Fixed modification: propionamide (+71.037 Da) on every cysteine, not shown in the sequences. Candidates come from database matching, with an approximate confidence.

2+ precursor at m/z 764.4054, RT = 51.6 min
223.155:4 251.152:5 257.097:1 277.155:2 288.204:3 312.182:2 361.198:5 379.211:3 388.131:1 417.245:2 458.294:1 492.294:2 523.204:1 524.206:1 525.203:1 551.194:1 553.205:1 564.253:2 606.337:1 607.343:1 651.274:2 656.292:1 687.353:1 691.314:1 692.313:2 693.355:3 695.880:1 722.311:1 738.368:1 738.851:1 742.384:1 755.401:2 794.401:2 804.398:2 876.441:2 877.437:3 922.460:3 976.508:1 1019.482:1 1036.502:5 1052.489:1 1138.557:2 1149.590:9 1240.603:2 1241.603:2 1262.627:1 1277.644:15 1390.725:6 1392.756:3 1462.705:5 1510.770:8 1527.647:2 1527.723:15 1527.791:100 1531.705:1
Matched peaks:
a2: 223.155
b2: 251.152
y2: 288.204
b3-18: 361.198
b3: 379.211
y3: 417.245
b4: 492.294
b5: 606.337
y11-17^2+: 687.353
y5: 693.355
y11^2+: 695.880
prec-18^2+: 755.401
y6: 794.401
y7: 922.460
y8-17: 1019.482
y8: 1036.502
y9: 1149.590
b10: 1240.603
b10 M+1: 1241.603
y10: 1277.644
y11: 1390.725
prec: 1527.791
Assignment: HLQINQTFEELR (0.99)
Chemical formula: C67H106N20O21
Mass error: +7.9 ppm
Order not shown by the fragments: F8-E9, L11-R12

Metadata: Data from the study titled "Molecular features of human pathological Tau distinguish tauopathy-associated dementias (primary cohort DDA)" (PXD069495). Taxon: Homo sapiens. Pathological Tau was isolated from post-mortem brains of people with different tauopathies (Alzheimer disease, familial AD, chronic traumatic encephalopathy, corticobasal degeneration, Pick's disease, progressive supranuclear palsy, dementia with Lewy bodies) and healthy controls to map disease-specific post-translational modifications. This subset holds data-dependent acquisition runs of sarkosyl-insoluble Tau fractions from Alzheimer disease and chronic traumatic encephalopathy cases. Conditions of this sample: material: cerebral cortex; clinical group: chronic traumatic encephalopathy; extract: sarkosyl-insoluble fraction. The digesting enzyme was trypsin. Recorded on timsTOF Pro.